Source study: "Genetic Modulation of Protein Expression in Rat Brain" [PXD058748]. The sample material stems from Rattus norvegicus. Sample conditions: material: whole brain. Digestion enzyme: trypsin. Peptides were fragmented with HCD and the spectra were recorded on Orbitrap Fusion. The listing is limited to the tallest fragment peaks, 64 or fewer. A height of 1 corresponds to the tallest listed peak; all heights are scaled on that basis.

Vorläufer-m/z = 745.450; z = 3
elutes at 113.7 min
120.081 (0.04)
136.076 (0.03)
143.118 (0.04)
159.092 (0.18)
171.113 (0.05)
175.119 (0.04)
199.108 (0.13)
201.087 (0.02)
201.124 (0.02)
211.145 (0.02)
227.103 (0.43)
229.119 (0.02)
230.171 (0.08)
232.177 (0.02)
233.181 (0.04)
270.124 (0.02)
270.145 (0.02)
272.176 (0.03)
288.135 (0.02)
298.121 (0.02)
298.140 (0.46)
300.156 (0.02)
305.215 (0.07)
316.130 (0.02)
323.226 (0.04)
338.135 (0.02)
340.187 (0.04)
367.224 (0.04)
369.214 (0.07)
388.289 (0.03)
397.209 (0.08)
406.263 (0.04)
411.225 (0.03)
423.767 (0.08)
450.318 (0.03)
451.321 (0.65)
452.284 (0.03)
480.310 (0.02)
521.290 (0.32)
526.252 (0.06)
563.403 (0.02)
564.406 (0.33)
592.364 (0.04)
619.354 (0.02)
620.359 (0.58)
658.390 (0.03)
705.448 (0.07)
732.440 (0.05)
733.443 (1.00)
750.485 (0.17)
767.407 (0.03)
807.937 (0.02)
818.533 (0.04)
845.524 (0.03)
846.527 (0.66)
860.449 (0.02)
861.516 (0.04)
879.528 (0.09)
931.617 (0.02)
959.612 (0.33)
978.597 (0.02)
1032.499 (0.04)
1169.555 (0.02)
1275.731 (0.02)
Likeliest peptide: (tmtpro)-TDVIILPEAVEWIK(tmtpro)
ID confidence: 99%
PTMs: a TMTpro tag on the N-terminus and a TMTpro tag on K14; Calculated mass: 2233.3219 Da; Bond coverage: 11 of 13; Neutral mass: 2233.328 Da; Order not fixed by the main ion series: P7-A9
Ion assignments: 143.118 = internal-AV-CO; 159.092 = Imm-W; 171.113 = internal-AV; 199.108 = internal-PE-CO; 201.087 = internal-EA; 201.124 = internal-VE-CO; 211.145 = internal-LP; 227.103 = internal-PE; 229.119 = internal-VE; 288.135 = internal-EW-CO; 298.121 = internal-EW-H2O; 298.140 = internal-PEA; 300.156 = internal-EAV; 305.215 = tag ion; 316.130 = internal-EW; 340.187 = internal-LPE; 397.209 = internal-PEAV; 406.263 = b1; 411.225 = internal-LPEA; 451.321 = y1; 521.290 = b2; 526.252 = internal-PEAVE; 564.406 = y2; 592.364 = a3; 620.359 = b3; 705.448 = a4; 733.443 = b4; 750.485 = y3; 818.533 = a5; 846.527 = b5; 861.516 = y4-H2O; 879.528 = y4; 931.617 = a6; 959.612 = b6; 978.597 = y5; 1275.731 = y8